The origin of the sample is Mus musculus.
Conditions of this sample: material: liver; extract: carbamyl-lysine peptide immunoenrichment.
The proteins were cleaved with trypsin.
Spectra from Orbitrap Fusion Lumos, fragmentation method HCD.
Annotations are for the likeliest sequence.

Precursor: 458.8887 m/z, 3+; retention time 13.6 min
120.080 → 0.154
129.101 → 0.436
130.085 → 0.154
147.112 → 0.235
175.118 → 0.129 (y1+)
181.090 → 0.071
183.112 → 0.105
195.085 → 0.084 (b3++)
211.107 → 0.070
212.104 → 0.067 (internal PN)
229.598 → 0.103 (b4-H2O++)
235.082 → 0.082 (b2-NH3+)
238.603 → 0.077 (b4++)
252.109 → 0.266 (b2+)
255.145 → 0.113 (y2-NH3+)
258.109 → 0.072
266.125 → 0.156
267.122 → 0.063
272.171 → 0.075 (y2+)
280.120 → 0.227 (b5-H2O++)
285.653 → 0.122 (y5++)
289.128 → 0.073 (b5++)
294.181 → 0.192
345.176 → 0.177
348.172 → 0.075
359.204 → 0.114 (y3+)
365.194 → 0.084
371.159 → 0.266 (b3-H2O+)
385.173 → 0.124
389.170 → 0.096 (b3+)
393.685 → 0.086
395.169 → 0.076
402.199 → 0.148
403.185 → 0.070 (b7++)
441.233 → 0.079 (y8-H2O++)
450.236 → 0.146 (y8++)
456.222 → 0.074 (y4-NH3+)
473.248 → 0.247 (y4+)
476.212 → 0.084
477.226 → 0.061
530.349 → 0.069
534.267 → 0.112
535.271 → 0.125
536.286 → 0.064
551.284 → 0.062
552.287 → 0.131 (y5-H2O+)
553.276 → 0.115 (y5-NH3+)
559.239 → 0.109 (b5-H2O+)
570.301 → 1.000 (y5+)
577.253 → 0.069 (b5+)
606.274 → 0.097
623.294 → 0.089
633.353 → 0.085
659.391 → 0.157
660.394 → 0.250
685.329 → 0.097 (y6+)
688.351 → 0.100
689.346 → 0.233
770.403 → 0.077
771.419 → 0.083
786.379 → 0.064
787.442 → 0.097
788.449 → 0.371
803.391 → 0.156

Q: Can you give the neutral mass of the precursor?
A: Take the m/z, subtract 1.00728, multiply what remains by 3, and you get 1373.644 Da.

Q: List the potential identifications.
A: HNHSTLDPNSPR (confidence 99%)

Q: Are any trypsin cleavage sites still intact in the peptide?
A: No missed cleavages.

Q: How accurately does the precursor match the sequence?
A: The deviation from the calculated m/z of 458.8885 is +0.5 ppm.